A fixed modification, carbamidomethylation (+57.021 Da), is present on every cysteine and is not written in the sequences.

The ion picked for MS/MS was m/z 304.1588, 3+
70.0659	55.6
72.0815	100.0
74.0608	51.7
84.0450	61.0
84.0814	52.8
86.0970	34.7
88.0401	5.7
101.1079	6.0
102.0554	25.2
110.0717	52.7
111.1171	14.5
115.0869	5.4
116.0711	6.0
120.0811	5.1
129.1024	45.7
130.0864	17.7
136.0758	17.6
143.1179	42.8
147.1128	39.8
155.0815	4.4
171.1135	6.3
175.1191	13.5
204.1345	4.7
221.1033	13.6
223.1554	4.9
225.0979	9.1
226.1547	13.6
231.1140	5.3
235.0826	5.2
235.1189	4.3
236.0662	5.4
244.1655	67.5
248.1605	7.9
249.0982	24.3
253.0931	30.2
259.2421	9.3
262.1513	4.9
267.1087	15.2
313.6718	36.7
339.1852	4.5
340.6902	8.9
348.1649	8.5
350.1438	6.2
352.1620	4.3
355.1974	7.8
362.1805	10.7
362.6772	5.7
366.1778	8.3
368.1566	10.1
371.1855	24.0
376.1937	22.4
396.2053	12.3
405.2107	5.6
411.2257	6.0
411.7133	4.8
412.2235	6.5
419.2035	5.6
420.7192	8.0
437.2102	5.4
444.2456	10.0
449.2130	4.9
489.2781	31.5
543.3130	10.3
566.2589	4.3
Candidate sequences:
#1 TEHVAEPK 99%
Modified residues: none
Mass error: -1.1 ppm
Backbone bonds with an ion: 6 of 7
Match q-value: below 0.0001
Neutral mass: 909.455 Da
Assigned peaks: [(70.07, "immonium P"), (72.08, "immonium V"), (74.06, "y(1)(2+)"), (84.05, "immonium E-H2O"), (84.08, "immonium K-NH3"), (101.11, "immonium K"), (102.06, "immonium E"), (110.07, "immonium H"), (129.10, "y(1)-H2O"), (130.09, "y(1)-NH3"), (147.11, "y(1)"), (226.15, "y(2)-H2O"), (244.17, "y(2)"), (340.69, "y(6)(2+)"), (348.16, "int. EHV-H2O"), (350.14, "b(3)-H2O"), (355.20, "y(3)-H2O"), (366.18, "int. EHV"), (368.16, "b(3)"), (396.21, "y(7)-H2O(2+)"), (405.21, "y(7)(2+)"), (444.25, "y(4)"), (449.21, "b(4)-H2O"), (543.31, "y(5)")]

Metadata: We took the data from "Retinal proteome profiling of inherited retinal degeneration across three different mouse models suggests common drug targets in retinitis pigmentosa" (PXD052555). Species of origin: Mus musculus. Experimental condition: material: retina; genotype: wild type; health: healthy; time: postnatal day 38; setting: dark rearing to postnatal day 28, then cyclic light rearing for 9 days; sex: male. Proteolysis: trypsin. The spectra come from Q Exactive, and fragmentation was by HCD.